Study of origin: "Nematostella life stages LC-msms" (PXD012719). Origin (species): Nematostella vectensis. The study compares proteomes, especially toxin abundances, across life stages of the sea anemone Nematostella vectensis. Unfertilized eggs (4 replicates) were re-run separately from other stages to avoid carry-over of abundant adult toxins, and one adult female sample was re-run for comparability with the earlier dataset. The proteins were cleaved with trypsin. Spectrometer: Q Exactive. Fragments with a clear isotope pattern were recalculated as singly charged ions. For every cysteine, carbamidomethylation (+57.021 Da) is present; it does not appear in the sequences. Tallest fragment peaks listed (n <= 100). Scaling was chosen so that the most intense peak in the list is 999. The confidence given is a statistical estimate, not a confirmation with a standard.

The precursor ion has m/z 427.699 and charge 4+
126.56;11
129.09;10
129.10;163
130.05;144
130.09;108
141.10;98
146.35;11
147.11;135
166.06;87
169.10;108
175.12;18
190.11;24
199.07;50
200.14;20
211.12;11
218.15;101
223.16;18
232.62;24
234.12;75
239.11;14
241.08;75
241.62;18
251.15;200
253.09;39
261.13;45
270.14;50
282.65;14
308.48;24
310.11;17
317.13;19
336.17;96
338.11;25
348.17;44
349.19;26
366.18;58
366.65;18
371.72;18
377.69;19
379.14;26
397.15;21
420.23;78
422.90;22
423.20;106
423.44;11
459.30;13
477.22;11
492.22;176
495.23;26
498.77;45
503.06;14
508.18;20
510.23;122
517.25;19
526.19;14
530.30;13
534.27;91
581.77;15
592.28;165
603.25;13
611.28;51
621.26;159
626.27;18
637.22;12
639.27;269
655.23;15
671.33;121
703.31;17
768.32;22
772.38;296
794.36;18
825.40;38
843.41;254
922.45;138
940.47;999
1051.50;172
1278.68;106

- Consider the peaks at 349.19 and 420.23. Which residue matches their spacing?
  The gap is 71.04, which matches alanine (A), residue mass 71.04.

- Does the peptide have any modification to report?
  None.

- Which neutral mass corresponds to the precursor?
  1706.767 Da, found by subtracting 1.00728 from the m/z and multiplying the difference by 4.

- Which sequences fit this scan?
  IHDGSEEPATHNAMAK (firm, 99%)

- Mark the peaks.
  {"y9": 940.47, "y7": 772.38, "b6": 639.27, "y8": 843.41, "b2": 251.15, "b5-18": 492.22, "y10-18": 1051.50, "internal PATHNA": 592.28, "y1-18": 129.10, "b6-18": 621.26, "y9-18": 922.45, "y1": 147.11, "b5": 510.23, "y6": 671.33, "y1-17": 130.09, "internal PA": 169.10, "b4": 423.20, "y2": 218.15, "internal PA-28": 141.10, "y6^2": 336.17, "y5": 534.27, "y4": 420.23, "b3": 366.18, "a6": 611.28, "internal PAT": 270.14, "b3-18": 348.17, "internal HD": 253.09, "y8-18": 825.40, "y3": 349.19, "b7": 768.32, "internal HDGS": 397.15, "y2-18": 200.14, "y5-17": 517.25, "y7-18^2": 377.69, "internal NAM": 317.13, "a2": 223.16, "internal TH": 239.11, "parent-17^4": 423.44, "internal TH-28": 211.12}

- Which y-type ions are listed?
  y1, y2, y3, y4, y5, y6, y7, y8 and y9.

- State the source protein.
  Clathrin heavy chain (NEMVEDRAFT_v1g163153, A7RVC0), residues 867 to 882.

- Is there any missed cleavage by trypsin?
  Missed cleavages: none.

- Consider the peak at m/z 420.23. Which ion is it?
  m/z 420.23 represents y4, namely the last 4 residues (AMAK), charge 1+.